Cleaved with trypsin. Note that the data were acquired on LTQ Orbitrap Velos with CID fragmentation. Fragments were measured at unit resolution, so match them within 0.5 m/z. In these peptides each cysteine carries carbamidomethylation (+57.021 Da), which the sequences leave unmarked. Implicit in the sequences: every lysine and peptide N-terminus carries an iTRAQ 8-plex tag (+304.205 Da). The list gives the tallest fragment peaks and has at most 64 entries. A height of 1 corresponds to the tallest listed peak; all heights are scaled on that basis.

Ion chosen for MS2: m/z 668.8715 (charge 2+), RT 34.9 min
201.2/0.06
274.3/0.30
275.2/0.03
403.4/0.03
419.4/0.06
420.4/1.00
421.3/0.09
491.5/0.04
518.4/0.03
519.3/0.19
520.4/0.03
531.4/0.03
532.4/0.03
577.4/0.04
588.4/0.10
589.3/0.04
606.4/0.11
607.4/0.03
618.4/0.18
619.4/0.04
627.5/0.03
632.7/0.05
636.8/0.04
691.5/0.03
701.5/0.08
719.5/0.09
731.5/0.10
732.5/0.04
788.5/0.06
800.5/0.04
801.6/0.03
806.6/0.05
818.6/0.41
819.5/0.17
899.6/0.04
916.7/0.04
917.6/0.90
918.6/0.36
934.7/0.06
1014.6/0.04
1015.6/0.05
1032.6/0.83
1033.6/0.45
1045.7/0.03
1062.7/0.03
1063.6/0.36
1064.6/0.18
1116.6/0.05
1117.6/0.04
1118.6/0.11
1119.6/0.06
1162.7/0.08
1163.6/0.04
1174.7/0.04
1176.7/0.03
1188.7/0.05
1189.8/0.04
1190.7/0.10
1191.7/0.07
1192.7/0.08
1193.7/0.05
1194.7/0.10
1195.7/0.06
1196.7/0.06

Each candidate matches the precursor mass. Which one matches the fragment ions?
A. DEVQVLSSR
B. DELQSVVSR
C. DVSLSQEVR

C = DVSLSQEVR.

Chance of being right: 99%
Assignments: 274.3 (y2), 403.4 (y3), 531.4 (y4), 618.4 (y5), 731.5 (y6), 818.6 (y7), 917.6 (y8), 420.4 (b1), 519.3 (b2), 606.4 (b3), 719.5 (b4), 806.6 (b5), 934.7 (b6), 1063.6 (b7), 1162.7 (b8), 800.5 (y7-H2O), 899.6 (y8-H2O), 588.4 (b3-H2O), 701.5 (b4-H2O), 788.5 (b5-H2O), 916.7 (b6-H2O), 1045.7 (b7-H2O), 491.5 (a2), 691.5 (a4), 421.3 (b1 iso1), 520.4 (b2 iso1), 589.3 (b3-H2O iso1), 607.4 (b3 iso1), 619.4 (y5 iso1), 732.5 (y6 iso1), 819.5 (y7 iso1), 918.6 (y8 iso1), 1064.6 (b7 iso1), 1163.6 (b8 iso1)